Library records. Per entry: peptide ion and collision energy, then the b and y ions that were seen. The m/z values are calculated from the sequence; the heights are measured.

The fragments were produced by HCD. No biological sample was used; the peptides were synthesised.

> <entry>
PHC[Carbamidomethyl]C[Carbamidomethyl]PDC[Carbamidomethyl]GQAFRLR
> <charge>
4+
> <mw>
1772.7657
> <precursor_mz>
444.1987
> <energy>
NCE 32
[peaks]
(175.119; 20) (y1)
(235.119; 55) (b2)
(278.094; 2) (b4^2+)
(288.203; 3) (y2)
(331.708; 7) (y5^2+)
(384.134; 7) (b6^2+)
(395.738; 9) (y6^2+)
(407.205; 13) (y10^3+)
(424.248; 49) (y7^2+)
(504.264; 100) (y8^2+)
(555.180; 27) (b4)
(559.578; 2) (y13^3+)
(561.777; 39) (y9^2+)
(610.304; 30) (y10^2+)
(767.260; 3) (b6)
(790.468; 13) (y6)

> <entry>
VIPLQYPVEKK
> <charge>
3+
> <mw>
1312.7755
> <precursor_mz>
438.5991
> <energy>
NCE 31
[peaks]
(147.113; 28) (y1)
(213.160; 42) (b2)
(275.208; 24) (y2)
(300.689; 12) (y5^2+)
(310.213; 2) (b3)
(404.250; 12) (y3)
(446.250; 4) (y7^2+)
(502.792; 13) (y8^2+)
(503.319; 9) (y4)
(551.319; 100) (y9^2+)
(600.372; 52) (y5)
(607.861; 2) (y10^2+)
(763.435; 37) (y6)
(891.493; 32) (y7)
(1004.578; 16) (y8)

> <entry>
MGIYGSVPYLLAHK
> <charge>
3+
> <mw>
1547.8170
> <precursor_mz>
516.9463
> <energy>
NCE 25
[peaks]
(147.113; 4) (y1)
(189.069; 23) (b2)
(234.650; 1) (y4^2+)
(284.172; 6) (y2)
(291.192; 1) (y5^2+)
(302.153; 19) (b3)
(355.209; 7) (y3)
(421.250; 95) (y7^2+)
(465.217; 3) (b4)
(468.293; 10) (y4)
(470.784; 4) (y8^2+)
(514.300; 4) (y9^2+)
(522.238; 2) (b5)
(542.811; 26) (y10^2+)
(581.377; 13) (y5)
(609.270; 9) (b6)
(624.343; 70) (y11^2+)
(680.885; 11) (y12^2+)
(708.339; 4) (b7)
(709.396; 39) (y13^2+)
(744.440; 10) (y6)
(805.391; 1) (b8)
(841.493; 100) (y7)
(940.561; 5) (y8)
(968.455; 2) (b9)
(1027.594; 4) (y9)
(1081.539; 1) (b10)
(1084.615; 9) (y10)
(1247.678; 3) (y11)

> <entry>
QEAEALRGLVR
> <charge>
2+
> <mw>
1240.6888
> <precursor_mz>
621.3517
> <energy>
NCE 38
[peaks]
(175.119; 100) (y1)
(258.108; 21) (b2)
(274.187; 7) (y2)
(300.701; 1) (y5^2+)
(329.146; 10) (b3)
(357.243; 1) (y6^2+)
(387.271; 3) (y3)
(392.761; 41) (y7^2+)
(444.293; 39) (y4)
(457.283; 4) (y8^2+)
(458.188; 3) (b4)
(492.801; 56) (y9^2+)
(529.225; 1) (b5)
(534.296; 3) (b10^2+)
(557.322; 5) (y10^2+)
(600.394; 1) (y5)
(784.515; 5) (y7)
(798.410; 5) (b7)
(855.432; 3) (b8)
(913.558; 3) (y8)
(1067.584; 18) (b10)

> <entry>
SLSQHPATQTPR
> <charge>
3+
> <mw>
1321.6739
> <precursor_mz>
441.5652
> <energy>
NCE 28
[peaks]
(175.119; 4) (y1)
(201.123; 18) (b2)
(288.155; 3) (b3)
(373.219; 5) (y3)
(385.711; 12) (y7^2+)
(454.241; 31) (y8^2+)
(501.278; 3) (y4)
(518.270; 3) (y9^2+)
(553.273; 13) (b5)
(561.786; 100) (y10^2+)
(602.326; 6) (y5)
(618.328; 6) (y11^2+)
(673.363; 5) (y6)
(770.416; 58) (y7)
(907.474; 7) (y8)

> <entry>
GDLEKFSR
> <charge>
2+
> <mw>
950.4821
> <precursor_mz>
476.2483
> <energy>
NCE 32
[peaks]
(173.056; 9) (b2)
(175.119; 20) (y1)
(262.151; 15) (y2)
(269.161; 7) (y4^2+)
(286.140; 19) (b3)
(333.682; 6) (y5^2+)
(390.224; 39) (y6^2+)
(409.219; 65) (y3)
(415.182; 3) (b4)
(447.738; 19) (y7^2+)
(537.314; 100) (y4)
(666.357; 83) (y5)
(690.346; 2) (b6)
(777.378; 1) (b7)
(779.441; 18) (y6)

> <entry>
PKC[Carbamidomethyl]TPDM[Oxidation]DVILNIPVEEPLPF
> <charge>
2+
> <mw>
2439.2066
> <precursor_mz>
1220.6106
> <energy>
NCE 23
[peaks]
(263.139; 100) (y2)
(376.223; 4) (y3)
(473.276; 40) (y4)
(487.233; 6) (b4)
(602.318; 11) (y5)
(699.313; 8) (b6)
(700.831; 6) (b12^2+)
(731.361; 5) (y6)
(855.434; 5) (b15^2+)
(919.955; 9) (b16^2+)
(927.482; 83) (y8)
(961.375; 5) (b8)
(984.476; 27) (b17^2+)
(1033.003; 36) (b18^2+)
(1040.566; 17) (y9)
(1060.444; 10) (b9)
(1089.545; 89) (b19^2+)
(1138.071; 6) (b20^2+)
(1154.609; 8) (y10)
(1173.528; 24) (b10)
(1267.693; 15) (y11)
(1286.612; 14) (b11)
(1400.655; 15) (b12)
(1513.739; 81) (b13)
(1709.860; 8) (b15)
(1838.903; 9) (b16)
(1967.945; 22) (b17)

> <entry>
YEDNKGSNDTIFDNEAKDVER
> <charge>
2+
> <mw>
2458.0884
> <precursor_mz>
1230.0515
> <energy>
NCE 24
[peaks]
(175.119; 27) (y1)
(304.162; 9) (y2)
(403.230; 44) (y3)
(518.257; 28) (y4)
(646.352; 11) (y5)
(650.278; 13) (b5)
(707.299; 8) (b6)
(717.389; 24) (y6)
(794.332; 12) (b7)
(960.474; 79) (y8)
(969.464; 13) (y17^2+)
(1023.401; 44) (b9)
(1026.485; 100) (y18^2+)
(1075.501; 20) (y9)
(1083.999; 32) (y19^2+)
(1237.533; 20) (b11)
(1436.702; 43) (y12)
(1499.629; 38) (b13)
(1809.825; 14) (y16)
(1941.846; 7) (b17)

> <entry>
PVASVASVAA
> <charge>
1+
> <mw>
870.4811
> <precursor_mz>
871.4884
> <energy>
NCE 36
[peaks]
(161.092; 3) (y2)
(197.128; 89) (b2)
(260.160; 1) (y3)
(268.166; 100) (b3)
(355.198; 89) (b4)
(454.266; 18) (b5)
(525.303; 13) (b6)
(604.330; 3) (y7)
(612.335; 5) (b7)
(675.367; 1) (y8)

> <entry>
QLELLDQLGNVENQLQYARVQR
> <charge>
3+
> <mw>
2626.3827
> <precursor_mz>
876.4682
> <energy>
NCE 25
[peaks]
(175.119; 3) (y1)
(242.150; 31) (b2)
(371.193; 28) (b3)
(396.727; 3) (y6^2+)
(460.757; 2) (y7^2+)
(484.277; 16) (b4)
(581.328; 6) (y9^2+)
(597.361; 8) (b5)
(638.349; 6) (y10^2+)
(702.871; 10) (y11^2+)
(712.388; 4) (b6)
(752.405; 8) (y12^2+)
(809.426; 13) (y13^2+)
(837.937; 88) (y14^2+)
(840.446; 4) (b7)
(894.479; 40) (y15^2+)
(953.530; 4) (b8)
(958.508; 35) (y16^2+)
(1016.022; 100) (y17^2+)
(1072.564; 48) (y18^2+)
(1129.106; 28) (y19^2+)
(1193.627; 38) (y20^2+)
(1250.169; 4) (y21^2+)

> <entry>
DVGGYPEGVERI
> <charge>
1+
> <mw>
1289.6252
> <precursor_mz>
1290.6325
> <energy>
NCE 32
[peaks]
(288.203; 29) (y2)
(329.146; 9) (b4)
(417.246; 4) (y3)
(492.209; 7) (b5)
(573.336; 66) (y5)
(775.326; 5) (b8)
(799.431; 16) (y7)
(874.394; 4) (b9)
(962.494; 5) (y8)
(1076.537; 5) (y10)
(1159.538; 11) (b11)
(1175.605; 100) (y11)

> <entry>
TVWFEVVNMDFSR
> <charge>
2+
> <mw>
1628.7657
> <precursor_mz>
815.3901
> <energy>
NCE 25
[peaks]
(175.119; 2) (y1)
(201.123; 25) (b2)
(262.151; 7) (y2)
(387.203; 44) (b3)
(409.219; 14) (y3)
(524.246; 23) (y4)
(534.271; 22) (b4)
(622.292; 2) (y10^2+)
(655.287; 18) (y5)
(663.314; 21) (b5)
(715.332; 60) (y11^2+)
(762.382; 20) (b6)
(769.330; 80) (y6)
(861.451; 8) (b7)
(868.398; 100) (y7)
(967.467; 69) (y8)
(975.493; 2) (b8)
(1096.509; 89) (y9)
(1106.534; 3) (b9)
(1243.578; 69) (y10)
(1429.657; 28) (y11)